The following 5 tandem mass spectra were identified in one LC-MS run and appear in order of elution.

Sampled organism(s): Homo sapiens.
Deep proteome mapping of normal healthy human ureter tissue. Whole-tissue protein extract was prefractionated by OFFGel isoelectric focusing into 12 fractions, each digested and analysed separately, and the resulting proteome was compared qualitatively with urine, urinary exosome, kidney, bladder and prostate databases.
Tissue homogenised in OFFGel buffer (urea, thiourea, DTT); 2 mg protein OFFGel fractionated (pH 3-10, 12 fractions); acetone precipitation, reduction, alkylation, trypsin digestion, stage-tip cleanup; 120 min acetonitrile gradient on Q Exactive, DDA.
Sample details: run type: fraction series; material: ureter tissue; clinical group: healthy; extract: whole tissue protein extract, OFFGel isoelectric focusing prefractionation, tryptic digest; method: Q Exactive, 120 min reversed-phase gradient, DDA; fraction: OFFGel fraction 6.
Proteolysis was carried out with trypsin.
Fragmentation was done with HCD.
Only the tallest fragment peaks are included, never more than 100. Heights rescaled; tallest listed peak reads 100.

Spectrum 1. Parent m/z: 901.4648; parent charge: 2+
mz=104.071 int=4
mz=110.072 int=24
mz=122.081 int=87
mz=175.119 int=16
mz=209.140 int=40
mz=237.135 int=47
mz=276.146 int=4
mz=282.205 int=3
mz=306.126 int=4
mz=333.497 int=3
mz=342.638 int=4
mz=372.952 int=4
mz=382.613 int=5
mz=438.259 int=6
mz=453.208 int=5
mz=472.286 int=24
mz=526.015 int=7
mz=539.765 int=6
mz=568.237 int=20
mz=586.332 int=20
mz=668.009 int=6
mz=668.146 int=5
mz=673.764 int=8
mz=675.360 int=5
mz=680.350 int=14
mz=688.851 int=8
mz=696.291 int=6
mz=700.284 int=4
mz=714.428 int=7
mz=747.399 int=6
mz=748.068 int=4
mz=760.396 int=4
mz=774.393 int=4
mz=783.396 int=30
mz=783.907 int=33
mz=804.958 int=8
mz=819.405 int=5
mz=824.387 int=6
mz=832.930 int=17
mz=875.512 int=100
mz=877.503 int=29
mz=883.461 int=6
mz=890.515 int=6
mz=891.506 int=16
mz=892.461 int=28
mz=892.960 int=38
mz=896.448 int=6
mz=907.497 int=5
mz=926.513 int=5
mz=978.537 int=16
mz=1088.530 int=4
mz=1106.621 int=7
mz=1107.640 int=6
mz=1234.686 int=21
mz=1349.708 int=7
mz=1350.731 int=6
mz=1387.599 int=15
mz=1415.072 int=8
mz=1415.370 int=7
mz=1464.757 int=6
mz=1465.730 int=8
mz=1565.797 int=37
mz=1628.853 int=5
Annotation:
175.119  y1 +R
472.286  y4 +PSL
586.332  y5 +N
714.428  y6 +K
877.503  y7 +Y
978.537  y8 +T
1106.621  y9 +K
1234.686  y10 +Q
1349.708  y11 +D
675.360  y11++
1464.757  y12 +D
1565.797  y13 +T
783.396  y13++
832.930  y14++ +V
237.135  b2 +HV
453.208  b4 +TD
568.237  b5 +D
696.291  b6 +Q
824.387  b7 +K
774.393  y13-H2O++
209.140  a2
892.461  precursor-H2O++
892.960  precursor-NH3++
110.072  immonium H
First choice: HVTDDQKTYKNPSLR (confidence 0.99)
Modifications: none
Theoretical neutral mass: 1800.9119 Da
Error: +1.8 ppm
Taxon: Homo sapiens

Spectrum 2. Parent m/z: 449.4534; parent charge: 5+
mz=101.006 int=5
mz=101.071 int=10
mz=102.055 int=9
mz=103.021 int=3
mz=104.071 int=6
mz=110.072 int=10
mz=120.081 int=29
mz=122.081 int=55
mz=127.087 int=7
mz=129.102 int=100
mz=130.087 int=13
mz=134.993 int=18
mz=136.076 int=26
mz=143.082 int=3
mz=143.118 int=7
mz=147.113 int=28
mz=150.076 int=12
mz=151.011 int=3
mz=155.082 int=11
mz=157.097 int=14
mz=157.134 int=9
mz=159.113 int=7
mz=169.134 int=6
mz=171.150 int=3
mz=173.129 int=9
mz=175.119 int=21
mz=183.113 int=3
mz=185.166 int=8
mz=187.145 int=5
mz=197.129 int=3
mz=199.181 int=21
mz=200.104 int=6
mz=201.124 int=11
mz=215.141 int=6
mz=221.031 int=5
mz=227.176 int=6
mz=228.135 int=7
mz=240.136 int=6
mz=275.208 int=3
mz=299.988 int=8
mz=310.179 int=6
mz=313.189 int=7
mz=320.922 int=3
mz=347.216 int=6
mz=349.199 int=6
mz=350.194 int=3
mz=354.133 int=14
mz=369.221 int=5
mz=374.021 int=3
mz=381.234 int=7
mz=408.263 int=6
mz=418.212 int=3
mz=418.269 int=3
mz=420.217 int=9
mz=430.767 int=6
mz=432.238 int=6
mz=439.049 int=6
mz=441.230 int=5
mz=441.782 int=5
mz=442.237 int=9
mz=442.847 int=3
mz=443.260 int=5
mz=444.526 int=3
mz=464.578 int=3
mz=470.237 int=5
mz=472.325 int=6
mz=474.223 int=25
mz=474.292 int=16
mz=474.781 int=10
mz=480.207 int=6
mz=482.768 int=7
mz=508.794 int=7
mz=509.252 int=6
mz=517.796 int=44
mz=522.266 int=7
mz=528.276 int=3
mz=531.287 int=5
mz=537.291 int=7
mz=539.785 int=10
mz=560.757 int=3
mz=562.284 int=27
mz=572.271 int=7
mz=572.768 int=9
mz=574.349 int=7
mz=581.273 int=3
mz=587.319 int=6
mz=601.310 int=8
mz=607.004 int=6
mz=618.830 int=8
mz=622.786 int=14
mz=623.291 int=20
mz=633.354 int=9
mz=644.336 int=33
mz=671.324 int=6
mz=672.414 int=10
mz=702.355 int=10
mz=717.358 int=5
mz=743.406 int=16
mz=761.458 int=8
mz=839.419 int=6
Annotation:
147.113  y1 +K
275.208  y2 +K
633.354  y5 +ETQ
761.458  y6 +K
381.234  y6++
430.767  y7++ +V
517.796  y9++ +SS
200.104  b2 +QA
313.189  b3 +L
129.102  y1-H2O
130.087  y1-NH3
508.794  y9-H2O++
408.263  b4-H2O
482.768  b9-H2O++
539.785  b10-H2O++
101.071  a1
102.055  immonium E
First choice: QALLKQGQDNLSSVKETQKK (confidence 0.90)
Modifications: none
Theoretical neutral mass: 2242.2281 Da
Error: +1.1 ppm
Taxon: Homo sapiens

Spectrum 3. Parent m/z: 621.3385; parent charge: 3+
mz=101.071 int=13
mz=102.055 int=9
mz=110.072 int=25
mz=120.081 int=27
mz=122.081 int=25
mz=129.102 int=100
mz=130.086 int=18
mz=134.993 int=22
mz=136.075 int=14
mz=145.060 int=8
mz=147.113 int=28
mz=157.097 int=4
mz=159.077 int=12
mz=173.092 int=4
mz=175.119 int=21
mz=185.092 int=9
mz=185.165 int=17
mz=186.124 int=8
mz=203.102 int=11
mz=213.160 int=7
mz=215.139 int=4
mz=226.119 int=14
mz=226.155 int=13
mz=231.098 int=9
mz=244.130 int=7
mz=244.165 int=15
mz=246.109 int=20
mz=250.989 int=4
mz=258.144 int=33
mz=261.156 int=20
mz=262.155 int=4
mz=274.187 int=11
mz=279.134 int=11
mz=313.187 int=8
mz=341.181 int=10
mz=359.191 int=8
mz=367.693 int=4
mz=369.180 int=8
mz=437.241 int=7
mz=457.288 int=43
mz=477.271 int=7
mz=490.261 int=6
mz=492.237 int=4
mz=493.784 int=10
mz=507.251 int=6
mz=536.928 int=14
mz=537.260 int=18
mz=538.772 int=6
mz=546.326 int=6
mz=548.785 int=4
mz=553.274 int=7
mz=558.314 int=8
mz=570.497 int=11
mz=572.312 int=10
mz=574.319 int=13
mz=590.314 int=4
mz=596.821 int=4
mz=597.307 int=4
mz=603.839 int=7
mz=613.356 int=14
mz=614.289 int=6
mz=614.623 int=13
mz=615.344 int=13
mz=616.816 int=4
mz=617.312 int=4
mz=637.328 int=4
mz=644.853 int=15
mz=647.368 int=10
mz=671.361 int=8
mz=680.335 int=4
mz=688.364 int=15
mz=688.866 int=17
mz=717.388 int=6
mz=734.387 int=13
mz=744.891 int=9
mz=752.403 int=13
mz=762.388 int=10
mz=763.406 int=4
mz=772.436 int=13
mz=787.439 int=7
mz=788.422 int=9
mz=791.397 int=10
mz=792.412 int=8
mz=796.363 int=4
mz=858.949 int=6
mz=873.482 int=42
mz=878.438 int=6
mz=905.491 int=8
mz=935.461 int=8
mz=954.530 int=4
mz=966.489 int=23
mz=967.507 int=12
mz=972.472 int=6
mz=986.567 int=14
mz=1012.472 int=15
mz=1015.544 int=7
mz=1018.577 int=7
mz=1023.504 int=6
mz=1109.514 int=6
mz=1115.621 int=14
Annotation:
147.113  y1 +K
261.156  y2 +N
546.326  y5 +TAI
647.368  y6 +T
762.388  y7 +D
966.489  y9 +GF
644.853  y12++ +PPK
688.364  y13++ +S
752.403  y14++ +K
145.060  b2 +SG
246.109  b3 +T
359.191  b4 +L
574.319  b6 +KS
671.361  b7 +P
477.271  b10++ +PKG
744.891  b15++
129.102  y1-H2O
130.086  y1-NH3
244.130  y2-NH3
341.181  b4-H2O
792.412  b16-H2O++
615.344  precursor-H2O+++
313.187  internal KSP
120.081  immonium F
688.866  y13++ isotope
First choice: SGTLKSPPKGFDTTAINK (confidence 0.99)
Modifications: none
Theoretical neutral mass: 1860.9945 Da
Error: -0.5 ppm
Taxon: Homo sapiens

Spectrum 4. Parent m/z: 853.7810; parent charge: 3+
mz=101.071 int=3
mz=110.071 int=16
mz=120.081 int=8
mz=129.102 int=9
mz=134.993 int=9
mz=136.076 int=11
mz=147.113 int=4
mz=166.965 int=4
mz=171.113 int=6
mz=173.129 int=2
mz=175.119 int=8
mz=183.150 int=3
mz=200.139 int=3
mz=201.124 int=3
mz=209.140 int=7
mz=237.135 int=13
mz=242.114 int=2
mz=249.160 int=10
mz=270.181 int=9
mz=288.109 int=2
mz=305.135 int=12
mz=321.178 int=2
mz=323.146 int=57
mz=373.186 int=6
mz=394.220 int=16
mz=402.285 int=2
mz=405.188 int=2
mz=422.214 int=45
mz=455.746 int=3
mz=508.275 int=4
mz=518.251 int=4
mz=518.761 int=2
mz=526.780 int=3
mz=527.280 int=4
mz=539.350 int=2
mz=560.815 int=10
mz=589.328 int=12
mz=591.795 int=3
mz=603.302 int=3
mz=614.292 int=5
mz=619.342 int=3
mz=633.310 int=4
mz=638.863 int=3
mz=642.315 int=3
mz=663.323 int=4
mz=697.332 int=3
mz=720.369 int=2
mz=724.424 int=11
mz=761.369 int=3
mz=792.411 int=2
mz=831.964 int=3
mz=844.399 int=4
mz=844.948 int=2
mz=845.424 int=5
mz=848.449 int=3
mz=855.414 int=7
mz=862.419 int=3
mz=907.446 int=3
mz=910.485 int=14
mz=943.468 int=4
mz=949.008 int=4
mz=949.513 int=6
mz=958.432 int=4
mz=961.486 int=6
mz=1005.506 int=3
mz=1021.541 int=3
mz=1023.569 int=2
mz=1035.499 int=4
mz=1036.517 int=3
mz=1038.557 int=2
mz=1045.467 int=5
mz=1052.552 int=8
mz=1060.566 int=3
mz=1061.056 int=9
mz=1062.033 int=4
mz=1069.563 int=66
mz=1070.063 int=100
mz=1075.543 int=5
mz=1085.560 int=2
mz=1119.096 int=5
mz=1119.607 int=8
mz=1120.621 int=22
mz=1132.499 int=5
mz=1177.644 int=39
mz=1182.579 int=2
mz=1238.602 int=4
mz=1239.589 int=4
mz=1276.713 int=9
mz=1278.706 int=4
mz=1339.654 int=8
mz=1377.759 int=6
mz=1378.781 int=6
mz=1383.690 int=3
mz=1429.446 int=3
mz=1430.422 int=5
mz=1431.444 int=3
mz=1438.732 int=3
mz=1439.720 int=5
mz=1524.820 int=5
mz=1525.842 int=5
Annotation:
175.119  y1 +R
402.285  y3 +KV
539.350  y4 +H
724.424  y7 +GGA
910.485  y9 +GE
455.746  y9++
1023.569  y10 +L
1120.621  y11 +P
560.815  y11++
1177.644  y12 +G
589.328  y12++
1276.713  y13 +V
638.863  y13++
1377.759  y14 +T
1524.820  y15 +F
949.008  y18++ +PFQ
1069.563  y21++ +PGS
1119.096  y22++ +V
323.146  b3 +GQH
422.214  b4 +V
663.323  b7 +PGS
907.446  b9 +PF
1035.499  b10 +Q
518.251  b10++
1182.579  b11 +F
591.795  b11++
642.315  b12++ +T
1439.720  b14 +VG
1060.566  y21-H2O++
1061.056  y21-NH3++
305.135  b3-H2O
405.188  b4-NH3
633.310  b12-H2O++
845.424  b17-NH3++
394.220  a4
171.113  internal LG
173.129  internal TV-CO
201.124  internal TV
209.140  internal HV-CO
237.135  internal HV
242.114  internal PGS
373.186  internal PFQ
614.292  internal PGSPFQ
720.369  internal PFQFTV
101.071  immonium Q
110.071  immonium H
120.081  immonium F
949.513  y18++ isotope
1070.063  y21++ isotope
1119.607  y22++ isotope
First choice: GQHVPGSPFQFTVGPLGEGGAHKVR (confidence 0.99)
Modifications: none
Theoretical neutral mass: 2558.3142 Da
Error: +2.7 ppm

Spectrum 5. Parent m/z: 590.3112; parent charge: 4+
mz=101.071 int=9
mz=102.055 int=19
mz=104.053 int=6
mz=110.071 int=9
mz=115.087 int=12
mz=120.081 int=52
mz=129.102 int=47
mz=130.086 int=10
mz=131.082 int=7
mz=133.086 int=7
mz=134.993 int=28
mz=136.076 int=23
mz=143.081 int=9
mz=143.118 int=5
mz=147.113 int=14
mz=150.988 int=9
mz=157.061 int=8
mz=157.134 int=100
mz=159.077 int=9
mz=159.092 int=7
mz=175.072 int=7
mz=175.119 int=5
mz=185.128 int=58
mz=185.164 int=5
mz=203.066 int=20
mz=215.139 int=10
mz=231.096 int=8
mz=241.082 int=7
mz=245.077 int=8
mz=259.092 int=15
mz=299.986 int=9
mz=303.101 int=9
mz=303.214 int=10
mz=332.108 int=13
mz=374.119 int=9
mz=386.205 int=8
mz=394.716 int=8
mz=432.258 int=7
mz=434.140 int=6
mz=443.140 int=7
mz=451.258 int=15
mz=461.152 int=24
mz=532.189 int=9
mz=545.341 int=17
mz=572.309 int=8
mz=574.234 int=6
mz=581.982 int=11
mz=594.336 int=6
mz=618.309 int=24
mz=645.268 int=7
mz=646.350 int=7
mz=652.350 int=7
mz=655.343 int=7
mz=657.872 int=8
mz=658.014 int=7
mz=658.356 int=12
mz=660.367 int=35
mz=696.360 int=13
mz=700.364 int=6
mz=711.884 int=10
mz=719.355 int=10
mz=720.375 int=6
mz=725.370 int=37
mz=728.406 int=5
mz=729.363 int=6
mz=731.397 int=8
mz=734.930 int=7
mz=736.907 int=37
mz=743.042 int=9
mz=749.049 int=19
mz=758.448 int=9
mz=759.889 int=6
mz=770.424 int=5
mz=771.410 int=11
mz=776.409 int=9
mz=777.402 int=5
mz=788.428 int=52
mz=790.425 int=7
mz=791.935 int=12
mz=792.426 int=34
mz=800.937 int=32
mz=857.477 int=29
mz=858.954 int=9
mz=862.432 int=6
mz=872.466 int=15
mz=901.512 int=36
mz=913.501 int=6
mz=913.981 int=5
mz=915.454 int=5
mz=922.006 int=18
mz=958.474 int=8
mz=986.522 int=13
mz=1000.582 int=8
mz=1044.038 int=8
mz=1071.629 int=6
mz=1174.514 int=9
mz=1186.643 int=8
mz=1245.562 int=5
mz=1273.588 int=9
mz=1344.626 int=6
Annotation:
147.113  y1 +K
303.214  y2 +R
432.258  y3 +E
545.341  y4 +L
660.367  y5 +D
788.428  y6 +Q
394.716  y6++
901.512  y7 +I
451.258  y7++
1000.582  y8 +V
1186.643  y10 +DA
657.872  y11++ +K
736.907  y13++ +GT
800.937  y14++ +Q
857.477  y15++ +I
922.006  y16++ +E
986.522  y17++ +E
658.014  y17+++
1044.038  y18++ +D
696.360  y18+++
725.370  y19+++ +S
749.049  y20+++ +A
185.128  b2 +IA
645.268  b6
729.363  b14++
129.102  y1-H2O
130.086  y1-NH3
770.424  y6-H2O
386.205  y6-NH3++
791.935  y14-H2O++
792.426  y14-NH3++
157.134  a2
131.082  internal AS-CO
159.077  internal AS
175.072  internal SD-CO
203.066  internal SD
231.096  internal EE-CO
241.082  internal EE-H2O
245.077  internal DE
259.092  internal EE
332.108  internal SDE
374.119  internal DEE
461.152  internal SDEE
101.071  immonium Q
102.055  immonium E
First choice: IASDEEIQGTKDAVIQDLERK (confidence 0.99)
Modifications: none
Theoretical neutral mass: 2357.2074 Da
Error: +3.5 ppm
Taxon: Homo sapiens